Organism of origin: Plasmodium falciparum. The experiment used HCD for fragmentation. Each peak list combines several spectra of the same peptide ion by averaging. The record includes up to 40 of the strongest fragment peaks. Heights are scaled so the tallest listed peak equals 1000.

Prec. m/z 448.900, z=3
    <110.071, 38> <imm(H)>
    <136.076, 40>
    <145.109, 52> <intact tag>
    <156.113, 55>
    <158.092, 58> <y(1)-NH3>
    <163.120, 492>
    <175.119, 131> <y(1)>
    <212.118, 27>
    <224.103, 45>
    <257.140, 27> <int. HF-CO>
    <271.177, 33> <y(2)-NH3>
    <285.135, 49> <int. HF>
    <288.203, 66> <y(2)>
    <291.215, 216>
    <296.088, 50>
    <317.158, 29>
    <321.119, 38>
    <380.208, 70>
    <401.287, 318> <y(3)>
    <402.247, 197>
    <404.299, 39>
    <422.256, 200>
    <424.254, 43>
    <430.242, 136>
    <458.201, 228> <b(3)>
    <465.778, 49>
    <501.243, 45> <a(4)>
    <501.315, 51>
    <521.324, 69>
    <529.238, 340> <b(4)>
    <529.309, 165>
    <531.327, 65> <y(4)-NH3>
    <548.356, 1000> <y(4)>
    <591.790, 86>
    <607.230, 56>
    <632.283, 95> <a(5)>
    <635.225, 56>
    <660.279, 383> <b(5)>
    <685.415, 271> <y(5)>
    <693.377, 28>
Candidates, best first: {"[iTRAQ4plex]-Q[Gln->pyro-Glu]SDAMHFLLR": "almost certain"}
PTMs: an iTRAQ 4-plex tag on the N-terminus and cyclisation to pyroglutamate on Q1; Molecular formula: C57[13C]3H93N16[15N]O16S; Share of listed intensity explained: 59%; Residues the ladder does not order: Q1-D3